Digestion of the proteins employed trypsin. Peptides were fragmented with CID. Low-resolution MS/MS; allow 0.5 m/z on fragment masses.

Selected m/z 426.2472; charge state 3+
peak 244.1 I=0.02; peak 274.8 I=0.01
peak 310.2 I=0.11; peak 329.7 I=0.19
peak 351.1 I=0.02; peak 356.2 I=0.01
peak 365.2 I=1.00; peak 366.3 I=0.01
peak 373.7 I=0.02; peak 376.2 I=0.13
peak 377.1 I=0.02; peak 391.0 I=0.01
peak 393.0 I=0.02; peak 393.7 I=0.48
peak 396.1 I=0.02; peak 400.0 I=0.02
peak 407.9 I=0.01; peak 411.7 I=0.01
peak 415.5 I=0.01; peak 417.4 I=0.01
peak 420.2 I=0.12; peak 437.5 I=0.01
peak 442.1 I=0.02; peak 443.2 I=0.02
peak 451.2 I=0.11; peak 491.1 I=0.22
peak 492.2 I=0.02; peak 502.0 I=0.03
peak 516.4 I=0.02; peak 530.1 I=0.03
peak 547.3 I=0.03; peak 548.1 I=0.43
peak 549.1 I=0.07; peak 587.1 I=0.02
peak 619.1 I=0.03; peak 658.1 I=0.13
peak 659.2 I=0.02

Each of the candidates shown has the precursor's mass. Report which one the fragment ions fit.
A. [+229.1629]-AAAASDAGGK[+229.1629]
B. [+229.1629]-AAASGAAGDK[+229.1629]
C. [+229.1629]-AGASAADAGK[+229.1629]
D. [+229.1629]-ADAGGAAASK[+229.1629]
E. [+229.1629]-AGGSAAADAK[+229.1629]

The answer is [+229.1629]-AAASGAAGDK[+229.1629], option B. How many b and y ions match? 3 for A, 12 for B, 6 for C, 2 for D and 3 for E.

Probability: 99%
Marked peaks: [(310.2, "y4^2"), (329.7, "b6^2"), (365.2, "b7^2"), (376.2, "y1"), (377.1, "y1 13C"), (393.7, "b8^2"), (420.2, "p-H2O^3"), (442.1, "b9-H2O^2"), (443.2, "b3"), (451.2, "b9^2"), (491.1, "y2"), (492.2, "y2 13C"), (548.1, "y3"), (549.1, "y3 13C"), (587.1, "b5"), (619.1, "y4"), (658.1, "b6"), (659.2, "b6 13C")]